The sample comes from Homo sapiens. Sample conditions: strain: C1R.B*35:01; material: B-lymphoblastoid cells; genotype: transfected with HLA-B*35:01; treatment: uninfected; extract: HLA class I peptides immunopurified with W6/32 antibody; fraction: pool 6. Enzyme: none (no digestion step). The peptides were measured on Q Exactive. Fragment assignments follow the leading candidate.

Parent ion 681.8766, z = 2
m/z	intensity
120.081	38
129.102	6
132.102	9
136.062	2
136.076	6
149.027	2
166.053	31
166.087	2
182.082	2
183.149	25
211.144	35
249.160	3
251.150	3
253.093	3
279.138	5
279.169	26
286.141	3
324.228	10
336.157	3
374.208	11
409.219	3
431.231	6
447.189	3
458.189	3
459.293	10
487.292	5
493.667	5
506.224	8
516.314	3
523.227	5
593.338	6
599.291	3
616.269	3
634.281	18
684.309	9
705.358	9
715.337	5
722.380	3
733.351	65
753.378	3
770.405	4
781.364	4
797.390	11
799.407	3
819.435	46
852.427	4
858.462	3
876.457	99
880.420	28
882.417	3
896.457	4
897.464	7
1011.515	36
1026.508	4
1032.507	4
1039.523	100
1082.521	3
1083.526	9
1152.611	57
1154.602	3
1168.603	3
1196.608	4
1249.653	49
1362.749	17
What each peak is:
182.08 y1
409.22 y3
593.34 y5
722.38 y6
819.44 y7
876.46 y8
1039.52 y9
1152.61 y10
1249.65 y11
211.14 b2
324.23 b3
487.29 b4
770.41 b7
705.36 y6-NH3
858.46 y8-H2O
183.15 a2
459.29 a4
1362.75 precursor
374.21 int PLY
431.23 int PLYG
447.19 int YGPE
136.08 Y immonium
First choice: LPLYGPEAIARY
Confidence: 0.99
Error: +3.2 ppm; Backbone bonds with an ion: 9 of 11; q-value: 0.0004; Source protein: Unconventional myosin-Ig (MYO1G, B0I1T2); Measured neutral mass: 1361.739 Da; Order taken from the database: A8-I9, A10-R11